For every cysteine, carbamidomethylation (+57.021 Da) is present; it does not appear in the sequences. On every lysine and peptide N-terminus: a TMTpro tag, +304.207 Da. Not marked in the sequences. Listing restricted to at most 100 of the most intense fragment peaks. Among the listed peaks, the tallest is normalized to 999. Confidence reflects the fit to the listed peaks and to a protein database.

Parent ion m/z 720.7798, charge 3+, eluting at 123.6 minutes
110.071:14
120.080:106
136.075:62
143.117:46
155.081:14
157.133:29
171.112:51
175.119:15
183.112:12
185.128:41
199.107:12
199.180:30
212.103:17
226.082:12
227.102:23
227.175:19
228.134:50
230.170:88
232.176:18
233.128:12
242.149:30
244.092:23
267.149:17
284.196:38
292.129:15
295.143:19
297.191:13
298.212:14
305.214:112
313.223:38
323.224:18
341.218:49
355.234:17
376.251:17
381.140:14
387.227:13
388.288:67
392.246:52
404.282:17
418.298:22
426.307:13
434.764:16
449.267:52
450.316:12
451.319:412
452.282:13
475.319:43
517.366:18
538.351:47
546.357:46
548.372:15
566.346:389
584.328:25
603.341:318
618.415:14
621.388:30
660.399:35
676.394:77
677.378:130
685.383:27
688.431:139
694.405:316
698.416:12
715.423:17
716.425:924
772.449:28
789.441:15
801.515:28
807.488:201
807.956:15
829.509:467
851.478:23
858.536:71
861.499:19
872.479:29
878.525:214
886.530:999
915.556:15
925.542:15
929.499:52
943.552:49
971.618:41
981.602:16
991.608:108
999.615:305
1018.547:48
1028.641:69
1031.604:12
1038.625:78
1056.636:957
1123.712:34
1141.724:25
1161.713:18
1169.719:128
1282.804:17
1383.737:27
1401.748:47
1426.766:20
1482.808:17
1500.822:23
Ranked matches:
* SGPGLIGLGIIALQDK | 99%
PTMs: only the fixed ones
Formula: C86[13C]14H172N20[15N]4O27
Bond coverage: 14 of 15
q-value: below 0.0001
Precursor neutral mass: 2159.318 Da
Stretches of unproven order: P3-G4
Peaks accounted for:
451.319	y1
566.346	y2
694.405	y3
807.488	y4
878.525	y5
991.608	y6
1161.713	y8
392.246	b1
449.267	b2
603.341	b4
716.425	b5
829.509	b6
886.530	b7
999.615	b8
1056.636	b9
1169.719	b10
1282.804	b11
676.394	y3-H2O
677.378	y3-NH3
861.499	y5-NH3
698.416	b5-H2O
981.602	b8-H2O
1038.625	b9-H2O
688.431	a5
801.515	a6
858.536	a7
971.618	a8
1028.641	a9
1141.724	a10
143.117	int GL-CO
155.081	int GP
157.133	int IA-CO
171.112	int GL
185.128	int IA
199.180	int LI-CO
212.103	int GPG
227.175	int LI
228.134	int GLG
242.149	int LQ
244.092	int QD
284.196	int GLI
298.212	int IIA
341.218	int GLIG
355.234	int GIIA
305.214	whole tag

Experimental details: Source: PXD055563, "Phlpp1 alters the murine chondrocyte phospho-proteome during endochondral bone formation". Species of origin: Mus musculus. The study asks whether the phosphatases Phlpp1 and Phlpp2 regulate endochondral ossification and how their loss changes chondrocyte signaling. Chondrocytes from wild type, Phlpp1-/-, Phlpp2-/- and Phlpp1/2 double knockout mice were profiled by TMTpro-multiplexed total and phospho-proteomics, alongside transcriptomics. Sample details: material: chondrocytes; extract: total protein (unenriched); fraction: 09. Cleavage enzyme: trypsin. The data come from Orbitrap Fusion Lumos.